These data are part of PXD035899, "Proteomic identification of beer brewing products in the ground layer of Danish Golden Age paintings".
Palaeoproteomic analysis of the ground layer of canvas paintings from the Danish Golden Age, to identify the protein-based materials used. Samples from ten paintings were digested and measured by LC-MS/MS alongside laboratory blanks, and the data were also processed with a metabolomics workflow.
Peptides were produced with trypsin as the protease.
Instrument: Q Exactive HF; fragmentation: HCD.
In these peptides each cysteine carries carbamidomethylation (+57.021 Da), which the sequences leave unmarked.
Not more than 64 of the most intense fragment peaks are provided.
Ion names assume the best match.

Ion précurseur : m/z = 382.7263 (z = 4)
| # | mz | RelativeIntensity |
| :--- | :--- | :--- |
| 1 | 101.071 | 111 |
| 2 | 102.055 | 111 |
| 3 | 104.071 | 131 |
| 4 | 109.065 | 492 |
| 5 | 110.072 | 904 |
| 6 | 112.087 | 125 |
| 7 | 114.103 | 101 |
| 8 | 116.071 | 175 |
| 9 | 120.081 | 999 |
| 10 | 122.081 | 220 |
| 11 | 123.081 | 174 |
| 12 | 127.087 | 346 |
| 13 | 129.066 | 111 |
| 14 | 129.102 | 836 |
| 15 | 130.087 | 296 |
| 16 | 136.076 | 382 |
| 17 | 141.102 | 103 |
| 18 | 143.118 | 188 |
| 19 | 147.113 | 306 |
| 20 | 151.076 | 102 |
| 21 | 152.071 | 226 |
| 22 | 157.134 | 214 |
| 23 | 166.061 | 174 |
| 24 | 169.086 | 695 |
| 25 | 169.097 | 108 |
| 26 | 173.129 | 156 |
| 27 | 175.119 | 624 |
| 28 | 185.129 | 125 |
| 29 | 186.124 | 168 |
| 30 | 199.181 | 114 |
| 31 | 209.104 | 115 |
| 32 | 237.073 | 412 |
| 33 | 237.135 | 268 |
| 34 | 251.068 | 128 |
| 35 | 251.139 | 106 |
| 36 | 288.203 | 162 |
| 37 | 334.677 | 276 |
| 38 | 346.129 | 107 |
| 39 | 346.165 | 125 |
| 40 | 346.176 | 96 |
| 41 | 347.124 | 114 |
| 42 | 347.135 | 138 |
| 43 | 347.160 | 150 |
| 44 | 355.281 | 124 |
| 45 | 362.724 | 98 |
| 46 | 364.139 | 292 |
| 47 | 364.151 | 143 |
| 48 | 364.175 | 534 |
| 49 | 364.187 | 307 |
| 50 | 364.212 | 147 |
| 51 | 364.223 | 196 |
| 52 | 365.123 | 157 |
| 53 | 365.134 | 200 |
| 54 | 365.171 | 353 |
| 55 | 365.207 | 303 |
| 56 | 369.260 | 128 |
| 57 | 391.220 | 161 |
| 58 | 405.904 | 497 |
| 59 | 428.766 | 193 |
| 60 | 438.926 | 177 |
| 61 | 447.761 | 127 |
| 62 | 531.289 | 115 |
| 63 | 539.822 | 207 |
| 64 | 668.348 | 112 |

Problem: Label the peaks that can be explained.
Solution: y1 = 147.113 | y4 = 531.289 | y5 = 668.348 | y5 2+ = 334.677 | y6 2+ = 391.220 | y7 2+ = 447.761 | y9 2+ = 539.822 | y10 3+ = 405.904 | y11 3+ = 438.926 | y1-H2O = 129.102 | y1-NH3 = 130.087 | a2 = 186.124 | immonium Q = 101.071 | immonium H = 110.072

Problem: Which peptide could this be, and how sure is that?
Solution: NVVHAIILHQQQK
Est. probability: 99%

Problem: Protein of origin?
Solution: Alpha/beta-gliadin (P02863, Triticum aestivum), residues 194 to 206 (other genes whose proteins hold it: 72).

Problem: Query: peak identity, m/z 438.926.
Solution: Ion: y11 3+. m/z: 438.926. Corresponds to the last 11 residues (VHAIILHQQQK), charge 3+.

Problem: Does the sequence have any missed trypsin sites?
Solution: No, none.